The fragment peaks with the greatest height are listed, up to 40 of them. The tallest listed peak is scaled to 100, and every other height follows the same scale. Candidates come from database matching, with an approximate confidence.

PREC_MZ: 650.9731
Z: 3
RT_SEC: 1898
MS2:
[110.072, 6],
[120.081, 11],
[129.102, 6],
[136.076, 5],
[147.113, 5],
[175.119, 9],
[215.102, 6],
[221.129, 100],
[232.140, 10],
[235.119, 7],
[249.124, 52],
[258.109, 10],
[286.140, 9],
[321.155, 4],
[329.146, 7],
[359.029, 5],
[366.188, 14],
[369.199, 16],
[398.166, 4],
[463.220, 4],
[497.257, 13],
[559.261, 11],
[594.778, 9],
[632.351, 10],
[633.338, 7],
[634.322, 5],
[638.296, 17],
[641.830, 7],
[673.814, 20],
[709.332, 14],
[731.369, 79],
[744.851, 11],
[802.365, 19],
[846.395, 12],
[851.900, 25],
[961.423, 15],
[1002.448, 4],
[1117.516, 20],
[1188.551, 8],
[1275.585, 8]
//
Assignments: [(175.12, "y1 +R"), (232.14, "y2 +G"), (369.20, "y3 +H"), (497.26, "y4 +Q"), (634.32, "y5 +H"), (731.37, "y6 +P"), (366.19, "y6++"), (846.40, "y7 +D"), (961.42, "y8 +D"), (1117.52, "y10 +GV"), (559.26, "y10++"), (1188.55, "y11 +A"), (594.78, "y11++"), (1275.59, "y12 +S"), (638.30, "y12++"), (673.81, "y13++ +A"), (709.33, "y14++ +A"), (744.85, "y15++ +A"), (802.37, "y16++ +D"), (851.90, "y17++ +V"), (249.12, "b2 +TF"), (463.22, "b4 +VD"), (221.13, "a2"), (215.10, "internal VD"), (235.12, "internal PH"), (258.11, "internal DAA"), (286.14, "internal VDA"), (329.15, "internal DAAA"), (110.07, "immonium H"), (120.08, "immonium F")]
First choice: TFVDAAASAGVDDPHQHGR, probability 0.99
Modified residues: none; Elemental formula: C82H123N27O29; Theoretical neutral mass: 1949.8980 Da; Error: -0.3 ppm; Share of listed intensity explained: 90%; From protein: Cartilage acidic protein 1 (CRTAC1, Q9NQ79); Protein positions: 275-293; Protein's organism: Homo sapiens; Observed mass: 1949.897 Da; Residues whose order the peaks leave open: T1-F2, G10-V11

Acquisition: The sample originates from Homo sapiens. Fragment ions were generated by HCD.